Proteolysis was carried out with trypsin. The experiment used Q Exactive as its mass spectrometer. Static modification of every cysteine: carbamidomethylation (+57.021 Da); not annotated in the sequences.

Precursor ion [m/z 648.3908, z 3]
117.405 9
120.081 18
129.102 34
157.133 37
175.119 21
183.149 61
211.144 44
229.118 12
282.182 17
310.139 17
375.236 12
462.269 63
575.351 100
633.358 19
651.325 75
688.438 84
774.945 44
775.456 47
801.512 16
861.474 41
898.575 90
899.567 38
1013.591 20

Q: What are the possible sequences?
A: ALPLPPDLLDPLLLSSLR 99%

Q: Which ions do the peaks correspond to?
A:
y1: 175.119
y3: 375.236
y4: 462.269
y5: 575.351
y6: 688.438
y7: 801.512
y8: 898.575
y9: 1013.591
y14++: 774.945
b3: 282.182
a2: 157.133
int(LP-CO): 183.149
int(LP): 211.144
int(DL): 229.118
int(PPD): 310.139
int(PLPPDL): 633.358

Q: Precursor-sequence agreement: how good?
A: The error is +0.1 ppm, given a calculated m/z of 648.3907.

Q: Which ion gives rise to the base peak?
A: Peak m/z 575.351 -> y5: the last 5 residues (LSSLR), charge 1+.

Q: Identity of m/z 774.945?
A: The peak at m/z 774.945 is the ion y14++, which here means the last 14 residues (PPDLLDPLLLSSLR), charge 2+.

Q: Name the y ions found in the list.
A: y1, y3, y4, y5, y6, y7, y8, y9 and y14.